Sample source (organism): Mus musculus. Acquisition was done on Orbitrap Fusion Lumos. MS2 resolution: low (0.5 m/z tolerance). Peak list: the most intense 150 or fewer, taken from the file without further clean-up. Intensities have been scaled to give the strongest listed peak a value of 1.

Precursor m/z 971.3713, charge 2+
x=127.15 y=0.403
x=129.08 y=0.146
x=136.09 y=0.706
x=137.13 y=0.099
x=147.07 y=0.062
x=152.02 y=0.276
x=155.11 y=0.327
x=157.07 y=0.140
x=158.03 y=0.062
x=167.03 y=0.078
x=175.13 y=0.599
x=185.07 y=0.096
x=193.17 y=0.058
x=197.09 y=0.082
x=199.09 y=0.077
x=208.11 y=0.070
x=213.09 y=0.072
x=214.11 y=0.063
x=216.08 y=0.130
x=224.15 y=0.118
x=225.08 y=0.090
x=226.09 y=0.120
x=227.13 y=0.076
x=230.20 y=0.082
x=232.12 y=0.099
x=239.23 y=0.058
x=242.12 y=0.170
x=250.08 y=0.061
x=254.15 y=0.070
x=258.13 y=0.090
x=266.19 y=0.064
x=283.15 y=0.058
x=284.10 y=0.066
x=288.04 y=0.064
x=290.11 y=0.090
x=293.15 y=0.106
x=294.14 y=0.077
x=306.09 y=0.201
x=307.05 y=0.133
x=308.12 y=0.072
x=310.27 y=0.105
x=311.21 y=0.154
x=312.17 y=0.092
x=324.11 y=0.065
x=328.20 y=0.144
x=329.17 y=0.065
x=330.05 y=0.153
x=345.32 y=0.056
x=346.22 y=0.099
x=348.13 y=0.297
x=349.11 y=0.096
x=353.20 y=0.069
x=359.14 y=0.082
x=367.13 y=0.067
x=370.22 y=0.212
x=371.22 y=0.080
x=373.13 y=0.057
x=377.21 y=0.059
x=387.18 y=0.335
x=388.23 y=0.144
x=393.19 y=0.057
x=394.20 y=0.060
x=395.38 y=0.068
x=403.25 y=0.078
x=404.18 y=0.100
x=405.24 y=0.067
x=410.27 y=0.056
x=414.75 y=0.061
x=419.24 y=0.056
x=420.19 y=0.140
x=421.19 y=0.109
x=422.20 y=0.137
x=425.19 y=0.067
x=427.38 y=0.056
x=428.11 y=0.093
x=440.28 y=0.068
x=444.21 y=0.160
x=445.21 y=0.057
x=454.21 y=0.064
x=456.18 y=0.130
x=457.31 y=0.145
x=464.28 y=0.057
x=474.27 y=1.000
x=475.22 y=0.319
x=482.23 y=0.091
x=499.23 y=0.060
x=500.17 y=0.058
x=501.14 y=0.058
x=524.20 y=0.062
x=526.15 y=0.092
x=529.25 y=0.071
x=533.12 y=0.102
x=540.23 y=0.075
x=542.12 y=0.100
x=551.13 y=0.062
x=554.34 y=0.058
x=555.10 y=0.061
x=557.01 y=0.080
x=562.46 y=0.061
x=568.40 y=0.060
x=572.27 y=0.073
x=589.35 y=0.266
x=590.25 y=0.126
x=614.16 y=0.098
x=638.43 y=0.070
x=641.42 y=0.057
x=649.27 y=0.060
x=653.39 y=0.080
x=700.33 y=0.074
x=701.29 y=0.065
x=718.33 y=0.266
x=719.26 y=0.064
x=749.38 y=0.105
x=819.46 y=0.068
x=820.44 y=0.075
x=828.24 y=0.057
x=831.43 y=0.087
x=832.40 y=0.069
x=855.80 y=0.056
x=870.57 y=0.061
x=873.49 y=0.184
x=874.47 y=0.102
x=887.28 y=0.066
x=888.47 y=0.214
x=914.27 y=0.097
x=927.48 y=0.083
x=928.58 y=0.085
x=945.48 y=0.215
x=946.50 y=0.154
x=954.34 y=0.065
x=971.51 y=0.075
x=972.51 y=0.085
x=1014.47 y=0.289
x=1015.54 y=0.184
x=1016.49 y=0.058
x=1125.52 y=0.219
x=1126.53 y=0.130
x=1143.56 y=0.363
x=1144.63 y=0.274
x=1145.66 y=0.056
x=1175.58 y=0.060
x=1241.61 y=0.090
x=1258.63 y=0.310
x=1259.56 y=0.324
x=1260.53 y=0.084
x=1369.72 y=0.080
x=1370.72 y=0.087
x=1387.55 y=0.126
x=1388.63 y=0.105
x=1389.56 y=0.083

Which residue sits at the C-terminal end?
Arginine, R.

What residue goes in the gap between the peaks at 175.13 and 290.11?
Subtraction gives 114.98, which matches the residue mass of aspartate (D) (115.03).

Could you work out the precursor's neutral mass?
1940.728 Da, where the mass equals 2 times (m/z − 1.00728).

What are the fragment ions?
{"175.13": "y1", "290.11": "y2", "387.18": "y3", "474.27": "y4", "589.35": "y5", "718.33": "y6", "831.43": "y7", "888.47": "y8", "945.48": "y9", "1241.61": "y11", "155.11": "b2", "242.12": "b3", "457.31": "b5", "370.22": "y3-NH3", "700.33": "y6-H2O", "927.48": "y9-H2O", "1014.47": "y10-H3PO4", "1143.56": "y11-H3PO4", "1258.63": "y12-H3PO4", "1387.55": "y13-H3PO4", "224.15": "b3-H2O", "311.21": "b4-H2O", "440.28": "b5-NH3", "568.40": "b6-H2O", "127.15": "a2", "475.22": "y4 isotope", "590.25": "y5 isotope", "719.26": "y6 isotope", "946.50": "y9 isotope", "1015.54": "y10-H3PO4 isotope", "1144.63": "y11-H3PO4 isotope", "1388.63": "y13-H3PO4 isotope"}

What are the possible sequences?
#1 GPSSQEDES[Phospho]GGLEDSPDR [confident, 98%]

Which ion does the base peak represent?
The m/z 474.27 peak is y4, meaning the last 4 residues (SPDR), charge 1+.